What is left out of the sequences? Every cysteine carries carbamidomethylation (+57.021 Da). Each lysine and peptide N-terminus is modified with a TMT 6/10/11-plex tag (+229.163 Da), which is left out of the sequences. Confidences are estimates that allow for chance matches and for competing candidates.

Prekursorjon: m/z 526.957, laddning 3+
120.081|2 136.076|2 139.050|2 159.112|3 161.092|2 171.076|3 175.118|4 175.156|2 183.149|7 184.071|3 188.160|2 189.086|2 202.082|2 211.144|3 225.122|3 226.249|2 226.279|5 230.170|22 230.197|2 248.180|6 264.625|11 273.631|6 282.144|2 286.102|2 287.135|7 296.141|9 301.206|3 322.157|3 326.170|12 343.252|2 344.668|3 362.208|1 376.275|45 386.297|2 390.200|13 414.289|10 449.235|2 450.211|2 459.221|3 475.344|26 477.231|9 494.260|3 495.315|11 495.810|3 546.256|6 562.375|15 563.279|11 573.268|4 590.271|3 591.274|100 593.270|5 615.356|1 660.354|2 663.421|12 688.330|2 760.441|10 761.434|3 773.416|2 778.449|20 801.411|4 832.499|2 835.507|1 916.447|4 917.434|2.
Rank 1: CSNPLDTSVK (confident, 99%)
PTMs: only the fixed ones | Chemical formula: C61[13C]8H117N15[15N]2O22S | Intensity explained: 70% | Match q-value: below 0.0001 | Species: Homo sapiens | Residues whose order the peaks leave open: none
Annotated peaks:
161.092,internal-TS-28
171.076,internal-TS-18
183.149,internal-PL-28
184.071,internal-SN-18
189.086,internal-TS
202.082,internal-SN
211.144,internal-PL
230.170,cleaved tag
326.170,internal-PLD
362.208,a(1)
376.275,y(1)
390.200,b(1)
449.235,a(2)
459.221,b(2)-18
475.344,y(2)
477.231,b(2)
562.375,y(3)
563.279,a(3)
573.268,b(3)-18
591.274,b(3)
663.421,y(4)
688.330,b(4)
760.441,y(5)-18
773.416,a(5)
778.449,y(5)
801.411,b(5)

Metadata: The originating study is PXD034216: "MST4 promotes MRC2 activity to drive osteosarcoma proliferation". Organism: Homo sapiens. Experimental condition: strain: SaOS-2; material: osteosarcoma cells; tmt mix: MST4 overexpression and empty vector control, three replicates each. Proteins were cut into peptides with trypsin. MS/MS on Orbitrap Fusion, fragmentation by HCD.